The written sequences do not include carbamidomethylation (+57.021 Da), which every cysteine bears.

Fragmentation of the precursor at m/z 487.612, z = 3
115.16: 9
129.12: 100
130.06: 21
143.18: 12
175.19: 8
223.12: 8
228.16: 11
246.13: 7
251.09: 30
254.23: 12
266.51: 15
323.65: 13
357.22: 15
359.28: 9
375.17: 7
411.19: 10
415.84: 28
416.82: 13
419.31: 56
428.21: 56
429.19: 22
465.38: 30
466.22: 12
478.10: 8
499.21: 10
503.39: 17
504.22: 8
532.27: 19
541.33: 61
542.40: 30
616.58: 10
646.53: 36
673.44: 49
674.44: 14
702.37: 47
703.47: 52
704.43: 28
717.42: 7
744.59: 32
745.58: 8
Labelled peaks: 246.13 -> y2 +VK; 375.17 -> y3 +E; 503.39 -> y4 +Q; 616.58 -> y5 +I; 673.44 -> y6 +G; 744.59 -> y7 +A; 465.38 -> y9(2+) +NA; 251.09 -> b2 +HL; 419.31 -> b4 +PA; 532.27 -> b5 +I; 646.53 -> b6 +N; 717.42 -> b7 +A; 359.28 -> b7(2+); 129.12 -> y1-H2O; 228.16 -> y2-H2O; 357.22 -> y3-H2O; 223.12 -> a2; 504.22 -> y4+i; 674.44 -> y6+i; 745.58 -> y7+i
Candidates, best first:
* HLPAINAAGIQEVK (secure)
Modified residues: none
Elemental formula: C65H109N19O19
Intensity explained: 50%
Bonds covered: 10 of 13
Protein match: DNA-directed RNA polymerase subunit beta' (rpoC, A9W8N9)
Residues the ladder does not order: H1-L2, P3-A4, V13-K14

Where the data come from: The material is from Methylorubrum extorquens PA1. Sample details: strain: PA1; material: bacterial cells. Peptides were produced with trypsin as the protease. Fragmentation: HCD; instrument: Orbitrap Fusion. Fragment m/z values are accurate only to about 0.5.